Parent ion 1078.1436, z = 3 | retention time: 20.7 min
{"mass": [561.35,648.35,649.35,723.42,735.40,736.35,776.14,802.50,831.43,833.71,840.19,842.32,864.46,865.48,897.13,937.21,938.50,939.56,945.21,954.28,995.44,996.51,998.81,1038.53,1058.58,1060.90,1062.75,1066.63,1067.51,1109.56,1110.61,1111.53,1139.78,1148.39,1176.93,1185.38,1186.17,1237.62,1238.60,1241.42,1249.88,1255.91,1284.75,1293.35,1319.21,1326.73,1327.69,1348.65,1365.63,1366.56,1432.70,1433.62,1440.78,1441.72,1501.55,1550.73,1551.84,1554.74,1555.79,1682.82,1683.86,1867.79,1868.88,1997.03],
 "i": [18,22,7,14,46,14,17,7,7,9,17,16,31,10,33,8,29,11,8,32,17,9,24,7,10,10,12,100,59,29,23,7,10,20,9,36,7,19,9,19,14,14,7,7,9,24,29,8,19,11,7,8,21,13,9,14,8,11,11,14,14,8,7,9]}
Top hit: (+229.16)-QS(+27.99)SYSQQPYNNQGQQQNMESSGSQGGR [low, 40%]; else (+229.16)-QSS(+27.99)YSQQPYNNQGQQQNMESSGSQGGR [low, 40%]; else (+229.16)-QSSYS(+27.99)QQPYNNQGQQQNMESSGSQGGR [very low, 10%]
Too few site-determining ions to place the modification firmly.
Precursor neutral mass: 3231.409 Da
What each peak is under the best match:
1066.63,b7
1067.51,b7 M+1
735.40,y8
1185.38,b18^2+
897.13,y17^2+
954.28,y18^2+
864.46,y9
1327.69,b21-18^2+
938.50,b6
1109.56,y11
998.81,b15^2+
1326.73,b9
1110.61,y11 M+1
648.35,y7
1440.78,b10
1148.39,y21^2+
1365.63,y13
1237.62,y12
561.35,y6
776.14,y15^2+
995.44,y10
840.19,y16^2+
1249.88,b19^2+
1255.91,y23^2+
1550.73,y15
1682.82,b12
1683.86,b12 M+1
736.35,y8 M+1
723.42,b4
1441.72,b10 M+1
1062.75,b16^2+
1554.74,b11
939.56,b6 M+1
1366.56,y13 M+1
1555.79,b11 M+1
865.48,y9 M+1
996.51,y10 M+1
1238.60,y12 M+1
1501.55,b25^2+
1551.84,y15 M+1
945.21,y18-18^2+
1867.79,b14
1348.65,y13-17
1293.35,b20^2+
1038.53,a7
1868.88,b14 M+1
649.35,y7 M+1

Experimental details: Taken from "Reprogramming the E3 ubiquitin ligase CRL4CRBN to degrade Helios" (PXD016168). Taxon: Homo sapiens. Sample conditions: run type: fraction series; strain: Jurkat; material: cells; health: T-cell acute lymphoblastic leukemia cell line; time: 4 hours; tmt channels: vehicle (DMSO) x3, ALV1 1 µM, ALV2 1 µM; fraction: 12. The enzyme used for digestion was trypsin. The fragmentation method was CID, and the measurements were made on Orbitrap Fusion Lumos. The fragment scans are low resolution (about ±0.5 m/z).